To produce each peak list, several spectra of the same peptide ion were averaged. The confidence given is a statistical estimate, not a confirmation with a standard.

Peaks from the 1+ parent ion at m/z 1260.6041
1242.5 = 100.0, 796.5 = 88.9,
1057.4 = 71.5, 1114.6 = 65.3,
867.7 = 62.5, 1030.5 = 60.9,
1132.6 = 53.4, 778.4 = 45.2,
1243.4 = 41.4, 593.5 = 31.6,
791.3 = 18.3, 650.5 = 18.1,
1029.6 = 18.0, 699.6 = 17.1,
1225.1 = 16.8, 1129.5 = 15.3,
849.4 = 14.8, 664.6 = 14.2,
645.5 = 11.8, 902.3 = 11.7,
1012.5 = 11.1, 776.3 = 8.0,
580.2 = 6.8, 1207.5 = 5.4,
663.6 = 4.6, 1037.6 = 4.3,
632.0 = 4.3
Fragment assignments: 1242.5 precursor-H2O | 796.5 y7 | 1057.4 b9 | 1114.6 b10 | 867.7 y8 | 1030.5 y9 | 778.4 y7-H2O | 791.3 b7 | 1029.6 a9 | 699.6 y6 | 1129.5 y10 | 849.4 y8-H2O | 645.5 b6-H2O | 902.3 b8-H2O | 1012.5 y9-H2O
Peptide: MVYAPTQEHGK
Reliability: high
Modifications: none
Molecular formula: C55H85N15O17S
Monoisotopic mass: 1259.5969 Da
Matched intensity: 75%
From protein: Phosphoenolpyruvate synthase (ppsA, P23538)
Residues: 267-277
Species: Escherichia coli
Stretches of unproven order: T6-Q7, E8-H9

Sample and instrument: The sample under study is from Escherichia coli. Peptide fragmentation: CID. Low-resolution MS/MS; allow 0.5 m/z on fragment masses.